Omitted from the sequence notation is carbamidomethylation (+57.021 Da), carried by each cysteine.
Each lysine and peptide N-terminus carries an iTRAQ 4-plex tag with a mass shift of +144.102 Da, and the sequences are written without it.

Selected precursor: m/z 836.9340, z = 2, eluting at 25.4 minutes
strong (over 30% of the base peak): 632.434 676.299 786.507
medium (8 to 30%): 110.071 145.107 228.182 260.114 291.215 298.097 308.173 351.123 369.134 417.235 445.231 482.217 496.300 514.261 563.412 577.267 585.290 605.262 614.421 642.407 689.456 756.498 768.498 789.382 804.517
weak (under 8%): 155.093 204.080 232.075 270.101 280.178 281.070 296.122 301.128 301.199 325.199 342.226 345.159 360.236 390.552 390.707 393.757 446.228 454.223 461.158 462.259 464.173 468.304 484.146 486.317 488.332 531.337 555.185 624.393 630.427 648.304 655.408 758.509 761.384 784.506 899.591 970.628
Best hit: YHCAIPGS[+79.9663]KK
Certainty: 0.99
Modified residues: phosphorylation on S8
Calculated monoisotopic mass: 1671.8533 Da
Mass error: +0.1 ppm
Intensity explained: 68%
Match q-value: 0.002
Organism: Homo sapiens
Stretches of unproven order: P6-S8
Ions assigned: 110.071 -> imm(H); 145.107 -> whole tag; 204.080 -> internal CA-28; 232.075 -> internal CA; 270.101 -> internal HC-28; 280.178 -> a_1; 291.215 -> y_1; 298.097 -> internal HC; 308.173 -> b_1; 345.159 -> internal CAI; 369.134 -> internal HCA; 393.757 -> y_5-98^2; 417.235 -> a_2; 445.231 -> b_2; 446.228 -> b_2 13C; 482.217 -> internal HCAI; 563.412 -> y_2; 577.267 -> a_3; 605.262 -> b_3; 632.434 -> y_3-98; 648.304 -> a_4; 676.299 -> b_4; 689.456 -> y_4-98; 761.384 -> a_5; 786.507 -> y_5-98; 789.382 -> b_5; 899.591 -> y_6-98; 970.628 -> y_7-98

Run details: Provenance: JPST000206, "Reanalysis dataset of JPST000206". Derived from Homo sapiens. Sample conditions: strain: HCT116; material: cells; extract: IMAC phosphopeptide enrichment; itraq mix: metastatic clone (116, 117) and non-metastatic parent clone (114, 115). The digesting enzyme was trypsin. Which instrument? LTQ Orbitrap Velos.